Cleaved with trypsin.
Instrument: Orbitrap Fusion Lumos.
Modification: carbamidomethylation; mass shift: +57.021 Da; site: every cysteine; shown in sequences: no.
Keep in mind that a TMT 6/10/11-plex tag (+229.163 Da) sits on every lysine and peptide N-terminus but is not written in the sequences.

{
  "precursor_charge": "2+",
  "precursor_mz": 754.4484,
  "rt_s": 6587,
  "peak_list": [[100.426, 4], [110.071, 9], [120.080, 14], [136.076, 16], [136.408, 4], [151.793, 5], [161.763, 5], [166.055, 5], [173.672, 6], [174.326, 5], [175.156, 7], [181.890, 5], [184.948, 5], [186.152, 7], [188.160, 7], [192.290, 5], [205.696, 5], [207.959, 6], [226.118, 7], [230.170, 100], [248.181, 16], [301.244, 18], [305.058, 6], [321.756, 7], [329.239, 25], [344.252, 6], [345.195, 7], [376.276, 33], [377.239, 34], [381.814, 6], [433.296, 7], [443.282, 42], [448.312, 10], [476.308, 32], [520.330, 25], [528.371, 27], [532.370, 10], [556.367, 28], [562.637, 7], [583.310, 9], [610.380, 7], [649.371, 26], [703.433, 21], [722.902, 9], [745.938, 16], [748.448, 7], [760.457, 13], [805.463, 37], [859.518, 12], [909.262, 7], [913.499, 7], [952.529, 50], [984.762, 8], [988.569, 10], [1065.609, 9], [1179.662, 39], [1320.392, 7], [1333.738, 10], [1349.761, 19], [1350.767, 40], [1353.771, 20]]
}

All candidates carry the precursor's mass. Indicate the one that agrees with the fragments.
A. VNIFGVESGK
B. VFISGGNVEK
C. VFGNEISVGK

A, sequence VNIFGVESGK.

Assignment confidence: almost certain
Ions assigned: tag ion 230.170; y7 952.529; b2 443.282; y9 1179.662; y6 805.463; y1 376.276; b3 556.367; a3 528.371; y4 649.371; y3 520.330; b1 329.239; b4 703.433; a1 301.244; precursor-NH3++ 745.938; imm F 120.080; b5 760.457; b6 859.518; b7 988.569; y8 1065.609; y2 433.296; y5 748.448